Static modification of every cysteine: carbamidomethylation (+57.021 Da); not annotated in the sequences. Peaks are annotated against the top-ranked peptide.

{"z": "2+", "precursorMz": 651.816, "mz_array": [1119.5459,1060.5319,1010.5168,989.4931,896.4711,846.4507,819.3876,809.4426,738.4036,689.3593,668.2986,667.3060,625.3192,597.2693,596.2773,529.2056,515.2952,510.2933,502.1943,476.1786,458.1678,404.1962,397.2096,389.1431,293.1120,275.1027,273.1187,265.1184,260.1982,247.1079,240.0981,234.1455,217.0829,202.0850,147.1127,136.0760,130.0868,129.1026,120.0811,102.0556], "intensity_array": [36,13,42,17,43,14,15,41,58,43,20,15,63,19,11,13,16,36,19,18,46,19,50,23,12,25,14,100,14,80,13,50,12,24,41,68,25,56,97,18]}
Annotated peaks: y1 at 147.1127; y2 at 234.1455; y3 at 397.2096; y4 at 510.2933; y5 at 625.3192; y6 at 738.4036; y7 at 809.4426; y8 at 896.4711; y9 at 1010.5168; b2 at 293.1120; y1-H2O at 129.1026; y1-NH3 at 130.0868; b2-H2O at 275.1027; b3-H2O at 389.1431; b4-H2O at 476.1786; a1 at 102.0556; a2 at 265.1184; internal NSA at 273.1187; imm(Y) at 136.0760
Possible identities:
1. EYNSAIDLYSK	high, 99%
Formula: C58H87N13O21
Calculated monoisotopic mass: 1301.6139 Da
Share of listed intensity explained: 59%
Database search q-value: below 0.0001
Order not shown by the fragments: E1-Y2

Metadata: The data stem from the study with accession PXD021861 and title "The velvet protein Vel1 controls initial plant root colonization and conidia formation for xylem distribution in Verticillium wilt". Sampled organism(s): Verticillium dahliae JR2. The sample: strain: JR2; material: mycelium; medium: potato dextrose medium; time: 72 h growth; extract: GFP-Trap affinity pull-down. Peptides were generated by digestion with trypsin. Instrument used: Q Exactive HF. Note that fragments of known charge are reported as if singly charged.